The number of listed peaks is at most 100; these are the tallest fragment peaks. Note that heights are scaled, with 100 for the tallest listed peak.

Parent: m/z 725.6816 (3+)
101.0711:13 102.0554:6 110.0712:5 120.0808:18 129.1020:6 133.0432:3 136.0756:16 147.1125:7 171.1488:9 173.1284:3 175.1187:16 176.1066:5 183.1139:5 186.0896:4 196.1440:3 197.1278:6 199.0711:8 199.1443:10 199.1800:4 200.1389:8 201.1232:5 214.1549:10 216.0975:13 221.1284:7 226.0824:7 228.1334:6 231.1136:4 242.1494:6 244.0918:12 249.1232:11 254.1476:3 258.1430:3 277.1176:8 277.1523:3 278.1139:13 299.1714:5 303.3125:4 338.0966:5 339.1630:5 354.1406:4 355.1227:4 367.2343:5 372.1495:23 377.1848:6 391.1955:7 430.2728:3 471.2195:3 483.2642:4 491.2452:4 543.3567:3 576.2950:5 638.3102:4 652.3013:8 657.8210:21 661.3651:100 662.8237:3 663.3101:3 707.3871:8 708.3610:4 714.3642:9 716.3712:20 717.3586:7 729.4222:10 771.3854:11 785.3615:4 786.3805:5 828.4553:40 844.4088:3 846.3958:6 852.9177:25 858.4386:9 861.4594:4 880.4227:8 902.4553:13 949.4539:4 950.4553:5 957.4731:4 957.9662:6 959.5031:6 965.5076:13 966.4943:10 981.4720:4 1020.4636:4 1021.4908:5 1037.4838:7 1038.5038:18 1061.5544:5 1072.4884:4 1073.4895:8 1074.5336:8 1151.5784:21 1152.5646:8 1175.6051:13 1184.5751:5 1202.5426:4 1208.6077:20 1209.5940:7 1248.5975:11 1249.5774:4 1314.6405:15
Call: NEQVYNIYGEHPNSELLR (90%)
Monoisotopic mass: 2174.0392 Da
Bonds covered: 10 of 17
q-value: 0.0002
Measured neutral mass: 2174.023 Da
Stretches of unproven order: N1-E2, G9-E10, P12-L17
Matched peaks:
101.0711	imm. Q
102.0554	imm. E
110.0712	imm. H
136.0756	imm. Y
175.1187	y1
216.0975	a2
226.0824	b2-18
244.0918	b2
354.1406	b3-18
355.1227	b3-17
372.1495	b3
391.1955	internal QVY
471.2195	b4
483.2642	y8^2+
576.2950	y10^2+
657.8210	y11^2+
714.3642	y12^2+
771.3854	y13^2+
828.4553	y7
844.4088	y14-17^2+
852.9177	y14^2+
902.4553	y15^2+
957.4731	y16-18^2+
957.9662	y16-17^2+
965.5076	y8
966.4943	y16^2+
1151.5784	y10
1314.6405	y11

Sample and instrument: Proteins were digested with trypsin. The technique used to fragment the peptides was HCD.